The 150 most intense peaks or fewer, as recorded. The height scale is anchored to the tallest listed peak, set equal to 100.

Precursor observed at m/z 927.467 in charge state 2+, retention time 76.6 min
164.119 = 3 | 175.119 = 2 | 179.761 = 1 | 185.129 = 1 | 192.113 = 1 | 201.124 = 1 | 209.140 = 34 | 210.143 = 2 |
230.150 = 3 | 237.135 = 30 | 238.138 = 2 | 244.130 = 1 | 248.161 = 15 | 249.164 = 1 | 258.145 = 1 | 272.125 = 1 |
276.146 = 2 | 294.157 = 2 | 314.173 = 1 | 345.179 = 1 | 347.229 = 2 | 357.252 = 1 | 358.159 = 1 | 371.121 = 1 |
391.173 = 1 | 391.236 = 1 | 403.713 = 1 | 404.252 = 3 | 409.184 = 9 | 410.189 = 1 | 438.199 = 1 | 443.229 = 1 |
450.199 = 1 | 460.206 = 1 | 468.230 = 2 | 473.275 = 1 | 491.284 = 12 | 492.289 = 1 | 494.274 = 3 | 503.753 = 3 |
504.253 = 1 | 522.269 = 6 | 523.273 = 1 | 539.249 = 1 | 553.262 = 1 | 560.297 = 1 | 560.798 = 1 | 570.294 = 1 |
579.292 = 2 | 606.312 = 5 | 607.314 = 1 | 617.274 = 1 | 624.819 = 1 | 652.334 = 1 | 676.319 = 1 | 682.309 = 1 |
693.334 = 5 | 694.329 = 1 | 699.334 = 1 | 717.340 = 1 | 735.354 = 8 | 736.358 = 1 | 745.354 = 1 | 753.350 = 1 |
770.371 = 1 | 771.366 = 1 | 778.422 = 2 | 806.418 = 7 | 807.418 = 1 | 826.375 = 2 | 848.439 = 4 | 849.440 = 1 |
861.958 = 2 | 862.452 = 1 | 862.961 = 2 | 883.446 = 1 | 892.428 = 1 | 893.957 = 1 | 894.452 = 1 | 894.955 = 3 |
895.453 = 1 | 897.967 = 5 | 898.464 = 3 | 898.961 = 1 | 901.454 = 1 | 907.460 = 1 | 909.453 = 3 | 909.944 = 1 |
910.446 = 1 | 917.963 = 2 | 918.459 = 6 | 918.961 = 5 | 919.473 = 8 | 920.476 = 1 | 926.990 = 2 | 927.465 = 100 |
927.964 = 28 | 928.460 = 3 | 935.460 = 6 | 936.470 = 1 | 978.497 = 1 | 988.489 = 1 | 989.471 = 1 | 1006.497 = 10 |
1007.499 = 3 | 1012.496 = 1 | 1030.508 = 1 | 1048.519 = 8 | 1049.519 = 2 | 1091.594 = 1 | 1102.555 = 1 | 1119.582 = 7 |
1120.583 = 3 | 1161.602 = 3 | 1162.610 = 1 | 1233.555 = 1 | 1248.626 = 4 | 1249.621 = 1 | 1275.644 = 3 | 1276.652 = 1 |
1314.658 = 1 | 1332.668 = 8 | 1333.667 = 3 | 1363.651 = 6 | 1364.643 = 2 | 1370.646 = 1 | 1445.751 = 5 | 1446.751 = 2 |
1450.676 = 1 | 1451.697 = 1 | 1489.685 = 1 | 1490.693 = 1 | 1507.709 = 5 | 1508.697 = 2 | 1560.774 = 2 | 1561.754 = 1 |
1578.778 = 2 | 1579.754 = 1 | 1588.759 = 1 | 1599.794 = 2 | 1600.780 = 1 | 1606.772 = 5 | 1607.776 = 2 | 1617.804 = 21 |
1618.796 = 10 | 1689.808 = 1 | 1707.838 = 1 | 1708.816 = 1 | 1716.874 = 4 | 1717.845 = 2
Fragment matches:
- 248.161: y2 +TK
- 347.229: y3 +V
- 404.252: y4 +G
- 491.284: y5 +S
- 606.312: y6 +D
- 735.354: y7 +E
- 848.439: y8 +I
- 919.473: y9 +A
- 1048.519: y10 +E
- 1161.602: y11 +I
- 1275.644: y12 +N
- 1332.668: y13 +G
- 1445.751: y14 +L
- 1560.774: y15 +D
- 1617.804: y16 +G
- 1716.874: y17 +V
- 237.135: b2 +HV
- 294.157: b3 +G
- 409.184: b4 +D
- 522.269: b5 +L
- 579.292: b6 +G
- 693.334: b7 +N
- 806.418: b8 +I
- 935.460: b9 +E
- 468.230: b9++
- 1006.497: b10 +A
- 503.753: b10++
- 1119.582: b11 +I
- 560.297: b11++
- 1248.626: b12 +E
- 624.819: b12++
- 1363.651: b13 +D
- 1450.676: b14 +S
- 1507.709: b15 +G
- 1606.772: b16 +V
- 1707.838: b17 +T
- 230.150: y2-H2O
- 473.275: y5-H2O
- 717.340: y7-H2O
- 1030.508: y10-H2O
- 1314.658: y13-H2O
- 1599.794: y16-H2O
- 276.146: b3-H2O
- 391.173: b4-H2O
- 988.489: b10-H2O
- 989.471: b10-NH3
- 1102.555: b11-NH3
- 1489.685: b15-H2O
- 745.354: b15-H2O++
- 1588.759: b16-H2O
- 1689.808: b17-H2O
- 209.140: a2
- 494.274: a5
- 778.422: a8
- 907.460: a9
- 978.497: a10
- 1091.594: a11
- 1578.778: a16
- 918.459: parent-H2O++
- 927.465: parent++
- 185.129: internal AI
- 201.124: internal VT
- 244.130: internal SGV
- 258.145: internal GVT
- 272.125: internal VGD
- 314.173: internal IEA
- 345.179: internal SGVT
- 358.159: internal IED
- 210.143: a2 13C
- 238.138: b2 13C
- 249.164: y2 13C
- 410.189: b4 13C
- 492.289: y5 13C
- 504.253: b10++ 13C
- 523.273: b5 13C
- 560.798: b11++ 13C
- 607.314: y6 13C
- 736.358: y7 13C
- 807.418: b8 13C
- 849.440: y8 13C
- 918.961: parent-H2O++ 13C
- 920.476: y9 13C
- 927.964: parent++ 13C
- 928.460: parent++ 13C2
- 936.470: b9 13C
- 1007.499: b10 13C
- 1049.519: y10 13C
- 1120.583: b11 13C
- 1162.610: y11 13C
- 1249.621: b12 13C
- 1276.652: y12 13C
- 1333.667: y13 13C
- 1364.643: b13 13C
- 1446.751: y14 13C
- 1490.693: b15-H2O 13C
- 1607.776: b16 13C
- 1618.796: y16 13C
First choice: HVGDLGNIEAIEDSGVTK
Match confidence: firm, 99%
Elemental formula: C78H128N22O30
Explained intensity: 88%
Bond coverage: 17 of 17
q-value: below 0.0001

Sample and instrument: Taxonomy: Bombyx mori. Sample conditions: material: whole animal; time: pupa, day 3 post-pupation; stage: pupa. Proteins were subjected to digestion with trypsin. Instrument: Orbitrap Exploris 480, HCD.